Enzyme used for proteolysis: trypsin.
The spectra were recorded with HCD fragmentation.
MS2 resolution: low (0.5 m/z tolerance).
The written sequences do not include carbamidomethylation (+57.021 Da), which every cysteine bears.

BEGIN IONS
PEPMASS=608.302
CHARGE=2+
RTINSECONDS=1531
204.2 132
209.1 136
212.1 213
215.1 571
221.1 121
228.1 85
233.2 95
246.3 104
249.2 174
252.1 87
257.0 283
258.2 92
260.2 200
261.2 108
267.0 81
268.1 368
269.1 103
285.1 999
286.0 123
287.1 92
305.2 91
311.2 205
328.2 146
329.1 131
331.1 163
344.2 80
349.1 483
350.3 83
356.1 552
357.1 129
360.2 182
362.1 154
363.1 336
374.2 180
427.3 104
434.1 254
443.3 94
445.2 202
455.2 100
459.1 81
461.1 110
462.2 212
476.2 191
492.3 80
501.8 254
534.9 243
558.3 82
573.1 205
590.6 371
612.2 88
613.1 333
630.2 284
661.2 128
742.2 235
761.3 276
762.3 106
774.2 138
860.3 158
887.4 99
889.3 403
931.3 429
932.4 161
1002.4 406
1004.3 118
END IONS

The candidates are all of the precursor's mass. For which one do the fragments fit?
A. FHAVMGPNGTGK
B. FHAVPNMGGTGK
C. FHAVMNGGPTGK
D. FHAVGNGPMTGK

Option A. Matched b and y fragment ions: 15 for A, 11 for B, 13 for C and 10 for D.

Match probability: 0.99
Assignments: {"y2+": 204.2, "a2+": 257.0, "b2-H2O+": 267.0, "b2+": 285.1, "y3+": 305.2, "a3+": 328.2, "y4-H2O+": 344.2, "b3+": 356.1, "b3+ isotope": 357.1, "y4+": 362.1, "b4+": 455.2, "y5-NH3+": 459.1, "y5+": 476.2, "y11++": 534.9, "y6+": 573.1, "y7+": 630.2, "y8+": 761.3, "y8+ isotope": 762.3, "y9+": 860.3, "y10+": 931.3, "y10+ isotope": 932.4}